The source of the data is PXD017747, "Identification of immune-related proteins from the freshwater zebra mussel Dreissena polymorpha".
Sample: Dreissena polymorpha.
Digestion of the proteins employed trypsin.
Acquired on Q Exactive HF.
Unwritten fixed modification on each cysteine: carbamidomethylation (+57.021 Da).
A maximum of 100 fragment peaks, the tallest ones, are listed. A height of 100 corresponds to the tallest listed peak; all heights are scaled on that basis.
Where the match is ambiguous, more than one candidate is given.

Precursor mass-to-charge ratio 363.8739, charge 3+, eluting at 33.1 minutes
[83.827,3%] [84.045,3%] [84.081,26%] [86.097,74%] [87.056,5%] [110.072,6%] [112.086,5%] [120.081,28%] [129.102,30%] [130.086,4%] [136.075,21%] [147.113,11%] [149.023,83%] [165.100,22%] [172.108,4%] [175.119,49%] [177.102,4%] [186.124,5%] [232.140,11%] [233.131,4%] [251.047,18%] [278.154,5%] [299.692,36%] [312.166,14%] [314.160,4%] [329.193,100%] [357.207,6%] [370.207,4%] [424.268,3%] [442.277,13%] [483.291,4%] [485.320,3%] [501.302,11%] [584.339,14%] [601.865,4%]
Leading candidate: GKTTLM[+15.9949]IPGR
Posterior probability: 99%
Other candidates: -
Mods: oxidation on M6
Elemental formula: C46H84N14O14S
Calculated monoisotopic mass: 1088.6012 Da
Precursor error: -1.2 ppm
Bond coverage: 6 of 9
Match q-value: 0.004
Residues whose order the peaks leave open: G1-K2, T3-L5
Assigned peaks: 84.081 K-NH3 immonium; 86.097 L/I immonium; 112.086 R-NH3 immonium; 165.100 y3++; 175.119 y1; 186.124 b2; 232.140 y2; 312.166 y3-NH3; 329.193 y3; 370.207 b4-H2O; 424.268 y4-H2O; 442.277 y4; 483.291 b5-H2O; 501.302 b5; 584.339 b6-CH4SO